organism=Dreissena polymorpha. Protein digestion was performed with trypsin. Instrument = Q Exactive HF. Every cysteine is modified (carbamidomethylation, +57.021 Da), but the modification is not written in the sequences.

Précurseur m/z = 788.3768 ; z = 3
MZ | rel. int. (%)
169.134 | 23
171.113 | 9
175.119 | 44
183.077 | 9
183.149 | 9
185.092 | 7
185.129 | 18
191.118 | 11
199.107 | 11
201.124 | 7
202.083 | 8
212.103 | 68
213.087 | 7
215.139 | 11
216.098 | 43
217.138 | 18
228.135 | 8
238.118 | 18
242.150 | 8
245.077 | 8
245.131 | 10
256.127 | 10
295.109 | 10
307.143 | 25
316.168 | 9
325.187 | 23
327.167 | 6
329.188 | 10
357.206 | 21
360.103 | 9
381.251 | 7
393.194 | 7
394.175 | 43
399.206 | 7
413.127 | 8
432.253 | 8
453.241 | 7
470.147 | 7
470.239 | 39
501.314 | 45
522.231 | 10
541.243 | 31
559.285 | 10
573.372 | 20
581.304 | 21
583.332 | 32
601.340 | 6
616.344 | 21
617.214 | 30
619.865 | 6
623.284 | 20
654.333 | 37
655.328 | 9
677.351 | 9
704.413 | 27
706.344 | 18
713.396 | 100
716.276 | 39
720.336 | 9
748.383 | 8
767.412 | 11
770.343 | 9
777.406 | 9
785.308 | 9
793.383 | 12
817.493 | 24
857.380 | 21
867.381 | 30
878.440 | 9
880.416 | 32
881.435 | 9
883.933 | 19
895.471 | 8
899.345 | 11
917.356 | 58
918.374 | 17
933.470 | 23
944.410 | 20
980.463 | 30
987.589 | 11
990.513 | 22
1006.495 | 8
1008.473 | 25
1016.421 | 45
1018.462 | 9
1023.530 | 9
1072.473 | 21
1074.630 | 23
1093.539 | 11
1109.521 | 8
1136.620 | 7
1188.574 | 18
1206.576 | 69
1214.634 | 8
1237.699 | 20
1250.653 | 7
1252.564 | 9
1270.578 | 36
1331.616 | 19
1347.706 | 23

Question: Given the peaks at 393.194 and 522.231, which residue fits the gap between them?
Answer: Peak-to-peak difference 129.037; matches glutamate (E), residue mass 129.043.

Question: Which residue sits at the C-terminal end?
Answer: It is arginine (R).

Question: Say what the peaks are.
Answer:
- 175.119: y1
- 185.129: b2
- 316.168: b3
- 393.194: y3
- 522.231: y4
- 559.285: y5-CH4SO
- 623.284: y5
- 720.336: b6
- 770.343: y6
- 793.383: y7-CH4SO
- 857.380: y7
- 867.381: b7
- 880.416: y8-CH4SO
- 944.410: y8
- 980.463: b8
- 1008.473: y10-CH4SO
- 1072.473: y10
- 1093.539: b9
- 1109.521: y11-CH4SO
- 1206.576: y12-CH4SO
- 1252.564: y12-H2O
- 1270.578: y12
- 1331.616: b12-NH3

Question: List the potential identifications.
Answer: {"LAMQEFM(ox)ILPTGASSFTEAM(ox)R": "99%"}

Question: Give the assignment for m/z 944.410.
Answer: The peak at m/z 944.410 is the ion y8, which here means the last 8 residues (SSFTEAMR), charge 1+.